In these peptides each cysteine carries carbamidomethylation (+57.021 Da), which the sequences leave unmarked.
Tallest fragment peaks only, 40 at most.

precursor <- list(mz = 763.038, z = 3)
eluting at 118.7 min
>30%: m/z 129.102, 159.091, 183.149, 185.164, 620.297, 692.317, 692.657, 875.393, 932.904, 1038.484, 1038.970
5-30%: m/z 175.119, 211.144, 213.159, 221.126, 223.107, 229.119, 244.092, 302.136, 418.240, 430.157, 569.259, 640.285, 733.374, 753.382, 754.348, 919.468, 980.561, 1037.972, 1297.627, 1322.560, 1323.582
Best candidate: VLPLENDAINECWLSDKDR - high, 90%
Modifications: only the fixed ones | Observed mass: 2286.092 Da
Annotation:
175.119	y1
418.240	y3
620.297	y5
733.374	y6
919.468	y7
1322.560	y10
932.904	y15^2
1037.972	y17^2
692.317	y17^3
213.159	b2
302.136	y5-17^2
185.164	a2
183.149	internal LP-28
211.144	internal LP
244.092	internal EN
430.157	internal ENDA
159.091	imm. W
692.657	y17^3 isotope

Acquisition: The digest was prepared with trypsin. For these measurements the instrument was Q Exactive HF and fragmentation was done by HCD.